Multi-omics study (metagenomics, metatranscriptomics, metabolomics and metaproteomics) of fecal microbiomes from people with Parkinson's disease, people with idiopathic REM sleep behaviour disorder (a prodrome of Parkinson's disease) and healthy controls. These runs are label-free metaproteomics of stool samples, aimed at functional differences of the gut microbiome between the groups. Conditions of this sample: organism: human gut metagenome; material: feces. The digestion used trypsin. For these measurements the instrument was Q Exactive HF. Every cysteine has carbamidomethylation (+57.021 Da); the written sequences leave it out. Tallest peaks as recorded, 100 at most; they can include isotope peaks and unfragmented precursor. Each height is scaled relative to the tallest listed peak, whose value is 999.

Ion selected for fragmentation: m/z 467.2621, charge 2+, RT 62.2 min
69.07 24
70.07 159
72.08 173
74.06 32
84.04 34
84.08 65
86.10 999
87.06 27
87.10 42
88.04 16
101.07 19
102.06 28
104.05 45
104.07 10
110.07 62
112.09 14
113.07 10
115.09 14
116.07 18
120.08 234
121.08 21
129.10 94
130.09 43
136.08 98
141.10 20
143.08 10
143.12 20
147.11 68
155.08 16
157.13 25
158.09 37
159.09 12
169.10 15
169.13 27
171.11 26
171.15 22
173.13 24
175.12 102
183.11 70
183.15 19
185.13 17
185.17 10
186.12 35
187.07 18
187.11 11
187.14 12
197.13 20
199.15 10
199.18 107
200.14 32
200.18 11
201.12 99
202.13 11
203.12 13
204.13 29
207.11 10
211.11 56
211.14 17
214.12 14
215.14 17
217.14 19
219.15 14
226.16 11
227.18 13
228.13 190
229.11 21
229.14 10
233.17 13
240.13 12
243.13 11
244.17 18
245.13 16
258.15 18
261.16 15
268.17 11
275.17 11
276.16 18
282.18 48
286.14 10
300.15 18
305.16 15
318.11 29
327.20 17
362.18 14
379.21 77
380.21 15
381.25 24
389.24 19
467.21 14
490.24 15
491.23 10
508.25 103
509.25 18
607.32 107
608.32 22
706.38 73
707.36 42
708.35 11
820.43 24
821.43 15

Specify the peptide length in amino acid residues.
8 residues.

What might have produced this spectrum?
LNVVEGFR
Match confidence: near certain, 99%

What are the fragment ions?
imm(L/I) (86.10), imm(F) (120.08), b_2 (228.13), imm(V) (72.08), y_5 (607.32), y_4 (508.25), y_1 (175.12), y_3 (379.21), y_6 (706.38), b_2-NH3 (211.11), imm(L/I) M+1 (87.10), y_1-NH3 (158.09), internal NV-CO (186.12), imm(E-H2O) (84.04), a_2 (200.14), imm(E) (102.06), imm(N) (87.06), y_7 (820.43), y_5 M+1 (608.32), internal VV-CO (171.15), imm(F) M+1 (121.08), internal EG (187.07), y_4 M+1 (509.25), b_3 (327.20), y_2-NH3 (305.16), y_7 M+1 (821.43), y_3 M+1 (380.21), y_4-H2O (490.24), imm(R-NH3) (112.09), internal NV (214.12), y_3-NH3 (362.18), internal VV (199.15), internal VEG (286.14), y_4-NH3 (491.23), b_2 M+1 (229.14)